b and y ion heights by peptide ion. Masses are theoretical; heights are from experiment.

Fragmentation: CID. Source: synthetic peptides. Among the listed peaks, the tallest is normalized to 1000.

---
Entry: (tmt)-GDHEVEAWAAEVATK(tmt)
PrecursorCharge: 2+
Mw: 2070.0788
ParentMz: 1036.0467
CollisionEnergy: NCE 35
moz: [376.276, 402.219, 477.323, 484.238, 539.278, 548.361, 588.335, 612.796, 647.429, 648.315, 652.856, 668.320, 702.390, 712.836, 762.370, 767.389, 776.472, 797.889, 835.441, 847.509, 848.412, 892.954, 896.431, 918.546, 967.468, 1104.625, 1153.548, 1175.662, 1224.585, 1295.622, 1304.705, 1403.773, 1424.664, 1523.733, 1532.816, 1594.770, 1669.875, 1695.818]
intensity: [500, 778, 278, 19, 463, 426, 56, 111, 407, 148, 56, 648, 37, 37, 56, 426, 444, 74, 204, 759, 667, 148, 852, 1000, 833, 667, 463, 685, 574, 370, 593, 463, 574, 315, 185, 241, 871, 167]
label: ["y1", "b2", "y2", "b7^2+", "b3", "y3", "y9^2+", "b9^2+", "y4", "b10^2+", "y10^2+", "b4", "y11^2+", "b11^2+", "b12^2+", "b5", "y5", "b13^2+", "y13^2+", "y6", "b14^2+", "y14^2+", "b6", "y7", "b7", "y8", "b8", "y9", "b9", "b10", "y10", "y11", "b11", "b12", "y12", "b13", "y13", "b14"]

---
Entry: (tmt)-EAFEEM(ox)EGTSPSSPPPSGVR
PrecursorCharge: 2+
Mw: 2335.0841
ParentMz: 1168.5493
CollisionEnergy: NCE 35
moz: [430.250, 577.318, 612.346, 706.361, 709.399, 796.431, 835.404, 980.516, 982.439, 1067.548, 1111.482, 1225.617, 1269.551, 1354.660, 1356.583, 1501.695, 1627.699]
intensity: [83, 167, 167, 333, 1000, 167, 333, 750, 83, 333, 167, 500, 83, 167, 167, 83, 167]
label: ["b2", "b3", "y6", "b4", "y7", "y8", "b5", "y10", "b6", "y11", "b7", "y13", "b9", "y14", "b10", "y15", "b13"]

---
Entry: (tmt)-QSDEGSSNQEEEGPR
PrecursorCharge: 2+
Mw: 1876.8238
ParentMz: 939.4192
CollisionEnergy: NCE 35
moz: [329.193, 358.229, 458.236, 523.231, 560.288, 587.278, 595.258, 659.779, 689.330, 716.321, 717.292, 833.384, 844.380, 958.422, 1034.459, 1132.487, 1162.517, 1189.508, 1291.560, 1318.551, 1420.603, 1433.578, 1520.609, 1549.645]
intensity: [138, 92, 185, 62, 1000, 200, 77, 77, 123, 215, 31, 323, 292, 154, 46, 15, 123, 246, 62, 477, 92, 46, 92, 277]
label: ["y3", "b1", "y4", "y9^2+", "b3", "y5", "y11^2+", "y12^2+", "b4", "y6", "y13^2+", "b6", "y7", "y8", "b8", "y10", "b9", "y11", "b10", "y12", "b11", "y13", "y14", "b12"]

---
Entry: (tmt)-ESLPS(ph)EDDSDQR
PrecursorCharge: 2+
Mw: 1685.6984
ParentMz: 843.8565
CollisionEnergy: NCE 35
moz: [303.178, 359.213, 368.149, 418.204, 432.670, 446.245, 505.237, 516.169, 559.329, 564.696, 620.263, 621.238, 656.382, 664.754, 735.290, 823.380, 864.333, 952.423, 1031.331, 1067.450, 1128.384, 1182.476, 1241.468, 1269.509, 1328.500, 1384.536, 1512.594]
intensity: [600, 300, 30, 130, 60, 330, 380, 120, 750, 90, 390, 110, 1000, 50, 480, 190, 140, 40, 260, 190, 320, 220, 60, 60, 100, 430, 100]
label: ["y2", "b1", "y6^2+", "y3", "y7^2+", "b2", "y4", "y8^2+", "b3", "y9^2+", "y5", "y10^2+", "b4", "y11^2+", "y6", "b5", "y7", "b6", "y8", "b7", "y9", "b8", "y10", "b9", "y11", "b10", "b11"]

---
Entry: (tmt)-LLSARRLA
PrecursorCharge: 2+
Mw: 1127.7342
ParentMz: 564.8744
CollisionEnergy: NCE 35
moz: [203.139, 343.254, 359.240, 385.758, 393.751, 456.338, 463.809, 515.341, 520.351, 543.370, 586.378, 614.407, 673.410, 770.509, 786.494, 926.610]
intensity: [21, 198, 188, 83, 10, 458, 1000, 52, 240, 844, 42, 83, 73, 219, 125, 10]
label: ["y2", "b1", "y3", "b5^2+", "y7^2+", "b2", "b6^2+", "y4", "b7^2+", "b3", "y5", "b4", "y6", "b5", "y7", "b6"]

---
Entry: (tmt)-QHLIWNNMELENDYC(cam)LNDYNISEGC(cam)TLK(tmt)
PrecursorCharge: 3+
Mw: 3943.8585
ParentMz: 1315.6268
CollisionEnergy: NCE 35
moz: [376.276, 489.360, 495.288, 512.271, 568.813, 590.407, 608.372, 625.834, 633.834, 698.356, 707.366, 721.456, 750.438, 754.898, 807.460, 819.419, 821.901, 876.440, 878.443, 907.535, 933.954, 936.502, 958.458, 1015.486, 1021.578, 1023.534, 1039.990, 1095.501, 1097.503, 1135.621, 1136.618, 1152.043, 1154.525, 1209.064, 1219.046, 1250.661, 1266.661, 1275.588, 1340.109, 1348.109, 1395.704, 1405.131, 1405.630, 1413.724, 1461.673, 1462.651, 1505.189, 1508.788, 1519.673, 1528.751, 1569.710, 1598.221, 1612.712, 1637.831, 1642.794, 1669.254, 1678.236, 1728.760, 1751.874, 1755.878, 1785.302, 1866.901, 1915.909]
intensity: [68, 82, 82, 27, 41, 82, 178, 27, 27, 123, 27, 370, 68, 68, 411, 82, 27, 55, 55, 151, 315, 205, 96, 233, 178, 1000, 41, 205, 41, 178, 343, 96, 96, 233, 55, 466, 630, 219, 55, 123, 288, 164, 274, 274, 466, 151, 55, 219, 41, 192, 164, 41, 55, 151, 274, 14, 55, 55, 68, 110, 55, 110, 82]
label: ["y1", "y2", "b2", "y7^2+", "y8^2+", "y3", "b3", "y9^2+", "b8^2+", "b9^2+", "y10^2+", "b4", "y4", "b10^2+", "y5", "b11^2+", "y12^2+", "b12^2+", "y13^2+", "b5", "b13^2+", "y6", "y14^2+", "b14^2+", "b6", "y7", "y15^2+", "b15^2+", "y16^2+", "b7", "y8", "b16^2+", "y17^2+", "b17^2+", "y18^2+", "y9", "b8", "y19^2+", "y20^2+", "b19^2+", "b9", "b20^2+", "y21^2+", "y10", "b21^2+", "y22^2+", "b22^2+", "b10", "y23^2+", "y11", "b23^2+", "b24^2+", "y24^2+", "b11", "y12", "y25^2+", "b25^2+", "b26^2+", "b12", "y13", "b27^2+", "b13", "y14"]

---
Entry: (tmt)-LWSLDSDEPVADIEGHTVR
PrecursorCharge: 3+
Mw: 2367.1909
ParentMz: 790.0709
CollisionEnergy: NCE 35
moz: [274.187, 285.161, 343.254, 349.683, 375.235, 406.225, 463.738, 499.257, 512.294, 529.334, 548.791, 569.315, 597.317, 616.366, 661.839, 698.358, 719.352, 729.450, 762.868, 811.442, 820.382, 844.477, 876.924, 920.440, 926.469, 931.509, 997.506, 1013.479, 1046.536, 1048.013, 1096.575, 1097.547, 1175.578, 1193.627, 1272.631, 1322.670, 1371.699, 1442.736, 1557.763, 1856.911]
intensity: [30, 30, 70, 20, 70, 30, 20, 180, 110, 170, 40, 260, 240, 70, 210, 460, 70, 200, 280, 190, 20, 190, 40, 20, 430, 150, 540, 40, 250, 250, 150, 170, 1000, 250, 10, 20, 50, 20, 60, 20]
label: ["y2", "y5^2+", "b1", "y6^2+", "y3", "y7^2+", "y8^2+", "y9^2+", "y4", "b2", "y10^2+", "y5", "y11^2+", "b3", "y12^2+", "y6", "y13^2+", "b4", "y14^2+", "y7", "y15^2+", "b5", "y16^2+", "y17^2+", "y8", "b6", "y9", "y18^2+", "b7", "b17^2+", "y10", "b18^2+", "b8", "y11", "b9", "y12", "b10", "b11", "b12", "b15"]